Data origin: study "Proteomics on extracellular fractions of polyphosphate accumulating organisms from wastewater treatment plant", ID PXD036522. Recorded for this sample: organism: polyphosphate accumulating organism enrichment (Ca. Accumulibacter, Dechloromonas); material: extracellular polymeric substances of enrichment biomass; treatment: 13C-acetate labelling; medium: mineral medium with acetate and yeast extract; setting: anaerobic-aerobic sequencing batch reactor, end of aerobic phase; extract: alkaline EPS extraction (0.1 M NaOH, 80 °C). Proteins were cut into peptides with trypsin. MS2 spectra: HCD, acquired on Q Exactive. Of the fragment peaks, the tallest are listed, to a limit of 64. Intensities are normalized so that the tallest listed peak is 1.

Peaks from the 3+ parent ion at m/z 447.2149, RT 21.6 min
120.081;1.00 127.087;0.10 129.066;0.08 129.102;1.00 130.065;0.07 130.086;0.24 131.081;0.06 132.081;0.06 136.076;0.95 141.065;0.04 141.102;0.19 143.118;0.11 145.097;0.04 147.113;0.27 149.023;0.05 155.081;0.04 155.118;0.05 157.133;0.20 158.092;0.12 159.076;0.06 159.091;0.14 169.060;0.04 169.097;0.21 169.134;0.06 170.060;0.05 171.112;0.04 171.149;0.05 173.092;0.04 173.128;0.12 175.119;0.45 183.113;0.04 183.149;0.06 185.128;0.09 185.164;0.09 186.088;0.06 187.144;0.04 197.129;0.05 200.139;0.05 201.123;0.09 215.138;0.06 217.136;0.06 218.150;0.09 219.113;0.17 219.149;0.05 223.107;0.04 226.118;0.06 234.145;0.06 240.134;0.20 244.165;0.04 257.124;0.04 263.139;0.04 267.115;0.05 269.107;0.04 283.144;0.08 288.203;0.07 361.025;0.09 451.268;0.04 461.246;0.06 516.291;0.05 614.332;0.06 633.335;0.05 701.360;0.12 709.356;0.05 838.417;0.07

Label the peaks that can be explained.
175.119 = y1 | 288.203 = y2 | 451.268 = y3 | 614.332 = y4 | 701.360 = y5 | 838.417 = y6 | 158.092 = y1-NH3 | 240.134 = internal PAA | 136.076 = imm Y

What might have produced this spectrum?
MPAAMHSYYLR, probability 0.99

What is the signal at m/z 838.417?
The ion observed at m/z 838.417 is y6. It represents the last 6 residues (HSYYLR), charge 1+.

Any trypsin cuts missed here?
It has none.

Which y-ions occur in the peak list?
y1, y2, y3, y4, y5 and y6.